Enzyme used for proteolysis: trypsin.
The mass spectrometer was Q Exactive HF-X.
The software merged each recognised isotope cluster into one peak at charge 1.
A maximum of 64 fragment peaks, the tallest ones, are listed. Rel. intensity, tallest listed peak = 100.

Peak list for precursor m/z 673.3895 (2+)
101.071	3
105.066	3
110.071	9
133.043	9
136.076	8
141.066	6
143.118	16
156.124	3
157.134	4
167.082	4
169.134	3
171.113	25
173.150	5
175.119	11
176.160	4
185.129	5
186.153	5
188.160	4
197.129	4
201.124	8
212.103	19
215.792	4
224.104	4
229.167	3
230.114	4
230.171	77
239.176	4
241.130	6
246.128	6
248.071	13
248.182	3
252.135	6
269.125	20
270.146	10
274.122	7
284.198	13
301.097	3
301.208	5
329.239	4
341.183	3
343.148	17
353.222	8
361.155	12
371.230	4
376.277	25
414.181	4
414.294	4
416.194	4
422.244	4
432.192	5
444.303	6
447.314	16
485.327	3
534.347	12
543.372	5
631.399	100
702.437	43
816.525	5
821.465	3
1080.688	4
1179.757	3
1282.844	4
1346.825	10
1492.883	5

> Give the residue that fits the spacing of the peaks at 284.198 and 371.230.
The interval measures 87.032 and matches serine (S), residue mass 87.032.

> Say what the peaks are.
- 376.277: y1 +K[TMT6plex]
- 447.314: y2 +A
- 534.347: y3 +S
- 631.399: y4 +P
- 702.437: y5 +A
- 171.113: b2 +AV
- 284.198: b3 +L
- 371.230: b4 +S
- 353.222: b4-H2O
- 143.118: a2
- 361.155: int LSC[Carbamidomethyl]
- 432.192: int SC[Carbamidomethyl]IA
- 133.043: imm(C(cam))
- 230.171: cleaved tag

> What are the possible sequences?
AVLSC[Carbamidomethyl]IAPSAK[TMT6plex] - almost certain